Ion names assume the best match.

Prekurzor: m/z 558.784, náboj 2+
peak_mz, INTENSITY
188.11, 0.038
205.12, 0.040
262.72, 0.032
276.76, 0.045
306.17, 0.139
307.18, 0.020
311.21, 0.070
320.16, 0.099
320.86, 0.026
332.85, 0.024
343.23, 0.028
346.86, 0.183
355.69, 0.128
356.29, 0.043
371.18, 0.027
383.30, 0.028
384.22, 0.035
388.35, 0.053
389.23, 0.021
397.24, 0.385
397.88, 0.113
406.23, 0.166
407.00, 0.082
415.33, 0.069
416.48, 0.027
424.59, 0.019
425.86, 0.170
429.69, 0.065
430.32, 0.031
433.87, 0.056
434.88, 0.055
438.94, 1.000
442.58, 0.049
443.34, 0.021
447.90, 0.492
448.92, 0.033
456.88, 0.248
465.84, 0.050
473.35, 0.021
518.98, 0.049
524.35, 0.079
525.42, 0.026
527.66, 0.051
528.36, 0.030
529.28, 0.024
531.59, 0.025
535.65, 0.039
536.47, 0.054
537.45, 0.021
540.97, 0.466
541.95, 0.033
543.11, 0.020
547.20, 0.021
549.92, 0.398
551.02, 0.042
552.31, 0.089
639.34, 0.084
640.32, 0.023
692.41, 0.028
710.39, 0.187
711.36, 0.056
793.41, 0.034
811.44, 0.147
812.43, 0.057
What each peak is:
  205.12 y1 +W
  306.17 y2 +T
  415.33 b2 +[+229.1629]-NA
  552.31 b3 +H
  639.34 b4 +S
  320.16 b4^2
  710.39 b5 +A
  355.69 b5^2
  811.44 b6 +T
  406.23 b6^2
  456.88 b7^2 +T
  397.24 b2-18
  692.41 b5-18
  793.41 b6-18
  447.90 b7-18^2
  524.35 a3
  549.92 parent-18^2
  416.48 b2 M+1
  640.32 b4 M+1
  711.36 b5 M+1
  812.43 b6 M+1
Best candidate: [+229.1629]-NAHSATTW
Confidence: 99%
Alternatives: -
Mods: a TMT 6/10/11-plex tag on the N-terminus | Elemental formula: C46[13C]4H74N13[15N]O15 | Cleavages seen: 6 of 7 | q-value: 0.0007 | Organism: Streptomyces avidinii | Specificity: one end was not made by the enzyme | Order not shown by the fragments: N1-A2

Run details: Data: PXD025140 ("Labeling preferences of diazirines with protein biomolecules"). Organism(s): Homo sapiens. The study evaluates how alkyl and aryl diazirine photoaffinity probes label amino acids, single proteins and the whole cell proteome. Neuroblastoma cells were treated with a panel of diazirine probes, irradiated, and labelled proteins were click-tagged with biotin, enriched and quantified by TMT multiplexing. Sample conditions: strain: SK-N-SH; material: cells; extract: streptavidin enrichment of probe-labelled proteins, tryptic peptides; fraction: fraction 3. Protein digestion was performed with trypsin. Setup: Orbitrap Fusion, CID. Low-resolution MS/MS; allow 0.5 m/z on fragment masses.